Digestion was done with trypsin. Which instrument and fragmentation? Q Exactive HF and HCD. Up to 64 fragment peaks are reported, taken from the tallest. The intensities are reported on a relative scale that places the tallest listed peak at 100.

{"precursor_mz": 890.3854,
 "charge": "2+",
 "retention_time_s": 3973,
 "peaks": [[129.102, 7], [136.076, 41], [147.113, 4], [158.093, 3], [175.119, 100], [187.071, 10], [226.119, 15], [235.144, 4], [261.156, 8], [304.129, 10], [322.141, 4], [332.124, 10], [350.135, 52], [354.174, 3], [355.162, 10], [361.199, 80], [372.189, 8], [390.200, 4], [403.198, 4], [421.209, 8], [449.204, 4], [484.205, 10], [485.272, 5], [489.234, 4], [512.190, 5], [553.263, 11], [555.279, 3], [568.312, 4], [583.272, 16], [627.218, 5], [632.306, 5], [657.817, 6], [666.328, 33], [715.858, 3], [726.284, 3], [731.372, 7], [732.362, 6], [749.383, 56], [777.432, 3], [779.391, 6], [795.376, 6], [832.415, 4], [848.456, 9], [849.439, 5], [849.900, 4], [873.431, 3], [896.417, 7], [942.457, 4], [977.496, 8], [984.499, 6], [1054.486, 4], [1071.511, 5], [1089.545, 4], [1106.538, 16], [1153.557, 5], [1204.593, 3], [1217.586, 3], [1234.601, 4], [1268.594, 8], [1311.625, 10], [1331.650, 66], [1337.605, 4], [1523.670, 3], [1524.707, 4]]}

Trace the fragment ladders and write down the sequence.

A neutral mass of 1778.756 Da follows from the precursor at m/z 890.3854 with charge 2+.

y-ion ladder, read starting at the C-terminus, from H2O plus a proton (19.018):
y1 175.119: +156.101 = R
y2 361.199: +186.080 = W
y3 512.190: +150.991 = C(+47.98)
y4 627.218: +115.028 = D
y5 726.284: +99.066 = V
How far from the last y ion to MH+? 1053.48 = an unassigned stretch

b ladder, read from the N-terminal end, beginning with a proton (1.007):
b(n) 372.189: +371.182 = an unassigned stretch
b(n) 485.272: +113.083 = L/I
b(n) 632.306: +147.034 = M(+15.99)
b(n) 795.376: +163.070 = Y
b(n) 896.417: +101.041 = T
b(n) 1054.486: +158.069 = a gap consistent with A + S, or G + T
b(n) 1153.557: +99.071 = V
b(n) 1268.594: +115.037 = D
How far from the last b ion to MH+ minus water? 493.16 = an unassigned stretch

Result: <371.182>LM(ox)YT<158.069>VDC(triox)WR, incomplete where a mass is shown. Each L may be isoleucine.

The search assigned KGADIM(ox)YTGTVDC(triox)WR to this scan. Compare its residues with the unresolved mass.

KGAD weighs 371.180, for the gap of 371.182.
GT weighs 158.069, for the gap of 158.069.
Whole peptide: calculated 1778.760 Da, measured 1778.756.

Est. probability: 90%
Assigned peaks: 136.076 Imm-Y; 158.093 y1-NH3; 175.119 y1; 304.129 internal YTG-H2O; 322.141 internal YTG; 354.174 b4-H2O; 355.162 b4-NH3; 361.199 y2; 372.189 b4; 484.205 y8-H2O++; 485.272 b5; 512.190 y3; 568.312 b6-CH4SO; 627.218 y4; 632.306 b6; 726.284 y5; 731.372 b7-CH4SO; 795.376 b7; 832.415 b8-CH4SO; 896.417 b8; 1054.486 b10; 1153.557 b11; 1204.593 b12-CH4SO; 1268.594 b12